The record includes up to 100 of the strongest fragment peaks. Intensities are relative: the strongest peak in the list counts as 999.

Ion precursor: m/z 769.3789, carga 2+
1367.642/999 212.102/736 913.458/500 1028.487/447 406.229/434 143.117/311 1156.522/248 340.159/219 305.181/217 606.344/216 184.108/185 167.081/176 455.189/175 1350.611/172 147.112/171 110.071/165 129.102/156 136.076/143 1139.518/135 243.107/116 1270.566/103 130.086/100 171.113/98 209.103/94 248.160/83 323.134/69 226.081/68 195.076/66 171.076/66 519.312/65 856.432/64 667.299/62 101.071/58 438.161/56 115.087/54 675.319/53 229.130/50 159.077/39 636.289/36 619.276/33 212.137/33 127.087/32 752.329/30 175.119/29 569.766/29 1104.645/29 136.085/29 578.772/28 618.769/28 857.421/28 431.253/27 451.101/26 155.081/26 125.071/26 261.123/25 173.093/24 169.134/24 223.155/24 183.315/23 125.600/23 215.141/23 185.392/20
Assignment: AVPNQDGSYSITGTK
Match probability: 0.99
Theoretical neutral mass: 1536.7420 Da
Share of listed intensity explained: 76%
Cleavages seen: 11 of 14
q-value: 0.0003
Measured neutral mass: 1536.743 Da
Residues whose order the peaks leave open: A1-V2, P3-N4, S8-Y9
Peak assignments:
  101.07 immonium Q
  129.10 y1-H2O
  130.09 y1-NH3
  136.08 immonium Y
  143.12 a2
  147.11 y1
  159.08 internal-TG
  171.11 b2
  184.11 internal-PN-CO
  212.10 internal-PN
  243.11 internal-NQ
  248.16 y2
  305.18 y3
  340.16 internal-PNQ
  406.23 y4
  455.19 internal-PNQD
  519.31 y5
  569.77 y11-H2O++
  578.77 y11++
  606.34 y6
  675.32 y13-H2O++
  856.43 y8
  913.46 y9
  1028.49 y10
  1139.52 y11-NH3
  1350.61 y13-NH3
  1367.64 y13

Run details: The protease here was trypsin. These spectra were measured on Q Exactive. Fragment m/z values are singly charged equivalents where a charge could be assigned, and as recorded otherwise.